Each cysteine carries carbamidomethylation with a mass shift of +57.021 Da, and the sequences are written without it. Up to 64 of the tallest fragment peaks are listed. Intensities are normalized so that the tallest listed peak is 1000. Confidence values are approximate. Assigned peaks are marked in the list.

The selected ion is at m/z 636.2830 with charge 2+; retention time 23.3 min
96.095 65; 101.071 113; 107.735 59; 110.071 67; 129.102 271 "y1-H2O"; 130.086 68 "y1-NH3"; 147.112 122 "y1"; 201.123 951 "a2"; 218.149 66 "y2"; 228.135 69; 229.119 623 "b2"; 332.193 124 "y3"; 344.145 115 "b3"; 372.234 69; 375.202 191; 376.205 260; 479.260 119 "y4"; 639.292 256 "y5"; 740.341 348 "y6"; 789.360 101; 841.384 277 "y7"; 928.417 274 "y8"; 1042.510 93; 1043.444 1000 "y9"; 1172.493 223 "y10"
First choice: VEDSTTCFNAK [very strong, 99%]
PTMs: only the fixed ones
Molecular formula: C52H82N14O21S
Calculated monoisotopic mass: 1270.5500 Da
Error: +1.2 ppm
Intensity explained: 82%
Cleavages seen: 10 of 10
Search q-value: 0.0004
From protein: Vitamin D-binding protein (GC, P02774)
Residues: 378-388
Taxon: Homo sapiens
Precursor neutral mass: 1270.551 Da
Specificity: one end was not made by the enzyme
Residues whose order the peaks leave open: none

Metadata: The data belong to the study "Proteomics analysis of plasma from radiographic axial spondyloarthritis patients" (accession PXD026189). Sample source (organism): Homo sapiens. Sample details: material: depleted plasma; time: baseline; treatment: none (pre-treatment); clinical group: axial spondyloarthritis, non-responder. Proteins were proteolysed with trypsin. Acquired on Q Exactive HF.